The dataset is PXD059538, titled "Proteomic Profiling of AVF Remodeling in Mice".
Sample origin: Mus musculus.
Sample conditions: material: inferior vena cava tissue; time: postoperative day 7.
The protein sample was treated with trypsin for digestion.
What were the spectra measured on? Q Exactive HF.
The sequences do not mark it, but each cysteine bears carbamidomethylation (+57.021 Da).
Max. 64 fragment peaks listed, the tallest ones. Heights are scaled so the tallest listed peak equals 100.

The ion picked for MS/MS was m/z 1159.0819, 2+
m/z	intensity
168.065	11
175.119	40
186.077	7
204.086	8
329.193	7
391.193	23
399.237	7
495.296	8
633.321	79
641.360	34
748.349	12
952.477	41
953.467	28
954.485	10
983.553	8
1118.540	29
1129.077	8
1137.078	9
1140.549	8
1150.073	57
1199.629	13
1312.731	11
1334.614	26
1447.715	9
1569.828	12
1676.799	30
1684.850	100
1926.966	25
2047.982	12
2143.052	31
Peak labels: b14 = 1684.850; y5 = 633.321; precursor-H2O 2+ = 1150.073; y1 = 175.119; b5 = 641.360; b18 = 2143.052; y14 = 1676.799; y9 = 1118.540; y11 = 1334.614; b16 = 1926.966; y3 = 391.193; b10 = 1199.629; b13 = 1569.828; y6 = 748.349; y17 = 2047.982; b11 = 1312.731; y12 = 1447.715; b8 = 983.553; b4-NH3 = 495.296; b3 = 399.237
Suggested sequence: IRELETQISELQEDLESER
Est. probability: 99%
Other contenders: none in contention
PTMs: none; Calculated monoisotopic mass: 2316.1445 Da; Share of listed intensity explained: 81%; Bond coverage: 11 of 18